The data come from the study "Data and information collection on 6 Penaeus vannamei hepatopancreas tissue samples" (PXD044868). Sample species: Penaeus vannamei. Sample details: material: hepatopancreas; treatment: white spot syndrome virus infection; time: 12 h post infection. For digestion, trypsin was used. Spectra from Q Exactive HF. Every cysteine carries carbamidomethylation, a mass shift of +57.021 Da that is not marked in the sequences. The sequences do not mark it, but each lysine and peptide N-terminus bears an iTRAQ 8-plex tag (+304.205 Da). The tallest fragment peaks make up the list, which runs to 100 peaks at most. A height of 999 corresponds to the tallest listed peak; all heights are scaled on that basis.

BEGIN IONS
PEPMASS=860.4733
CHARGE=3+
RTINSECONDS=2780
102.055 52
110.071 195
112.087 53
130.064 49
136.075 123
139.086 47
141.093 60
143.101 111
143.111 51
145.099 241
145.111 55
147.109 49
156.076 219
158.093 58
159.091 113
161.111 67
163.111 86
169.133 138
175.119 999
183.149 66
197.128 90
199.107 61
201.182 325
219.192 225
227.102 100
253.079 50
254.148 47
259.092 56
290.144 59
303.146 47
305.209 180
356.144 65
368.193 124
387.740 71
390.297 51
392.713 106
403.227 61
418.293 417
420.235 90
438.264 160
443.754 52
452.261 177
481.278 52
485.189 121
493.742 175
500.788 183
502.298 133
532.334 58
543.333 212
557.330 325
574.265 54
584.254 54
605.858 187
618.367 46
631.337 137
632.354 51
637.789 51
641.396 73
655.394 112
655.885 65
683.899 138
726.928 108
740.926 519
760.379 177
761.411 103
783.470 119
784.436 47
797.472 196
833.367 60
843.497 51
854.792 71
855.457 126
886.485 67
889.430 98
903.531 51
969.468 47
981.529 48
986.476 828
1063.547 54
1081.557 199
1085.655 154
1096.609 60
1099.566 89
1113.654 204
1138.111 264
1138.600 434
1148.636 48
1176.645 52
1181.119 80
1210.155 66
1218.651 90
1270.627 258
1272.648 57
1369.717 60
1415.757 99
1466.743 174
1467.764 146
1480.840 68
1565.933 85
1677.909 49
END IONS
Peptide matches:
  IAEREPLPVGNLPEEEVLDR, almost certain, 99%
PTMs: only the fixed ones
Intensity explained: 59%
Bond coverage: 18 of 19
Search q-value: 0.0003
From protein: Protein PALS1 (C7M84_012786, A0A3R7M7A1)
Location: 158-177
Organism: Penaeus vannamei
Observed mass: 2578.398 Da
Ion assignments: immonium E 102.055; immonium R-NH3 112.087; y1-NH3+ 158.093; internal PV-CO 169.133; y1+ 175.119; internal PV 197.128; internal EP-CO 199.107; internal EP 227.102; internal PVG 254.148; internal EE 259.092; y2+ 290.144; internal PEE 356.144; internal PVGN 368.193; b4++ 387.740; a1+ 390.297; y3+ 403.227; b1+ 418.293; b5-NH3++ 443.754; b5++ 452.261; internal PVGNL 481.278; internal PEEE 485.189; y8++ 493.742; b6++ 500.788; y4+ 502.298; b7++ 557.330; internal PEEEV 584.254; b8++ 605.858; b3+ 618.367; y5+ 631.337; b9++ 655.394; b10++ 683.899; b11++ 740.926; y6+ 760.379; b12++ 797.472; p-NH3+++ 854.792; b5-NH3+ 886.485; y7+ 889.430; b5+ 903.531; y8-NH3+ 969.468; y17++ 981.529; y8+ 986.476; y19++ 1081.557; a7+ 1085.655; b7-NH3+ 1096.609; y9+ 1099.566; b7+ 1113.654; y11+ 1270.627; y12+ 1369.717; y13+ 1466.743; b11+ 1480.840